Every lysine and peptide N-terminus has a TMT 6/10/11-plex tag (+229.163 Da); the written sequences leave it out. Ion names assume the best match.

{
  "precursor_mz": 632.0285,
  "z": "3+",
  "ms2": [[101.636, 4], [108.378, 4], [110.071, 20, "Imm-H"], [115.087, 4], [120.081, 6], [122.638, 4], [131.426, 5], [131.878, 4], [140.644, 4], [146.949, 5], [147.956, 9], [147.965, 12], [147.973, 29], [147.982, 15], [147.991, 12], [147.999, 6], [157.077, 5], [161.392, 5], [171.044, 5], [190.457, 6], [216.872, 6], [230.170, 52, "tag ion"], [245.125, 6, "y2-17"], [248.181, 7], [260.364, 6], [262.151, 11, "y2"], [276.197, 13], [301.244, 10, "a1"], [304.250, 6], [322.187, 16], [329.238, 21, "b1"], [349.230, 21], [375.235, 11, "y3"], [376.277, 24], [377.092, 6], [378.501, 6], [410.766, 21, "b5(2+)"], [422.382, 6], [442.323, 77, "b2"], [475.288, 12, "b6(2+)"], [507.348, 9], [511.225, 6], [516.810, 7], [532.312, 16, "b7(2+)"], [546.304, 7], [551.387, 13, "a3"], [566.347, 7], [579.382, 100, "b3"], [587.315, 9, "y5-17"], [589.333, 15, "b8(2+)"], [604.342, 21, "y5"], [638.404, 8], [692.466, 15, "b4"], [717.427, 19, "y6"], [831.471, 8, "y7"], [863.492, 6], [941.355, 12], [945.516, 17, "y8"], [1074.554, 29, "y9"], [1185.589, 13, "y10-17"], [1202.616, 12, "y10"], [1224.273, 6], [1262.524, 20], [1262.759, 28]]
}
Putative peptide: VLHLQENNIQTISR [very high]
Modified residues: only the fixed ones; Elemental formula: C79[13C]4H141N24[15N]O25; Backbone bonds with an ion: 11 of 13; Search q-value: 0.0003; Residues whose order the peaks leave open: Q10-T11, S13-R14

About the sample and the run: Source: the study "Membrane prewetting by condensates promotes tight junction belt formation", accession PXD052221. organism=Canis lupus familiaris. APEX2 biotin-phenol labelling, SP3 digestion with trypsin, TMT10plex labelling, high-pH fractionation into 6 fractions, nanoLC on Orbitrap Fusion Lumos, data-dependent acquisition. The sample: strain: MDCK-II. Enzymatic digestion was performed using trypsin. The spectra were recorded on Orbitrap Fusion Lumos.